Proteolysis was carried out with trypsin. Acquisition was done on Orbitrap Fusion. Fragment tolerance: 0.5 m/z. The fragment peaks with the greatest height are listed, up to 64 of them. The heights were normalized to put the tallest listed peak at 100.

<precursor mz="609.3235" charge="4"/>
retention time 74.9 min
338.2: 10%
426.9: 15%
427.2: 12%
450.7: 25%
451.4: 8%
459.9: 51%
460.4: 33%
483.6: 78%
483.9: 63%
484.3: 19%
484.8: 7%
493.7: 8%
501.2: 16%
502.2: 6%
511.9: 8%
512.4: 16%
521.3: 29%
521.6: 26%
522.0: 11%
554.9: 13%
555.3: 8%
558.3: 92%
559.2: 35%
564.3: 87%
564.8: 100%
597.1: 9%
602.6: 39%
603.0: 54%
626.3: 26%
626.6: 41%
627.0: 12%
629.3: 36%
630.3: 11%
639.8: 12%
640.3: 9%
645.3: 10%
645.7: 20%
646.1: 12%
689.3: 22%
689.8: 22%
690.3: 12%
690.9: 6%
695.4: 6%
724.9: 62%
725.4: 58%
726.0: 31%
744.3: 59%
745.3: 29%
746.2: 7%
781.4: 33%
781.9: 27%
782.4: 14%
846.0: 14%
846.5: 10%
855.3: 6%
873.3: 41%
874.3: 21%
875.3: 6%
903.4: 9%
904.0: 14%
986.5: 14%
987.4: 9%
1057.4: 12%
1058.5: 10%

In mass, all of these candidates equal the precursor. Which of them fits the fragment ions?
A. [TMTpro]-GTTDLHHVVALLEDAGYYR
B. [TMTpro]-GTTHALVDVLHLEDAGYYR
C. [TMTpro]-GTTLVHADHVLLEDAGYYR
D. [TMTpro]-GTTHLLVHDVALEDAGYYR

D fits best. Matching the b and y ions to the spectrum gives 19 for A, 21 for B, 20 for C and 23 for D.

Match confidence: 99%
Assignments: 338.2 = y2 | 427.2 = b9^3 | 459.9 = b10^3 | 483.6 = b11^3 | 493.7 = y8^2 | 501.2 = y3 | 502.2 = y3 iso1 | 521.6 = b12^3 | 558.3 = y4 | 559.2 = y4 iso1 | 564.3 = b3 | 603.0 = b14^3 | 626.6 = b15^3 | 629.3 = y5 | 630.3 = y5 iso1 | 639.8 = b9^2 | 689.8 = b10^2 | 724.9 = b11^2 | 744.3 = y6 | 745.3 = y6 iso1 | 781.4 = b12^2 | 846.0 = b13^2 | 855.3 = y7-18 | 873.3 = y7 | 874.3 = y7 iso1 | 904.0 = b14^2 | 986.5 = y8 | 987.4 = y8 iso1 | 1057.4 = y9 | 1058.5 = y9 iso1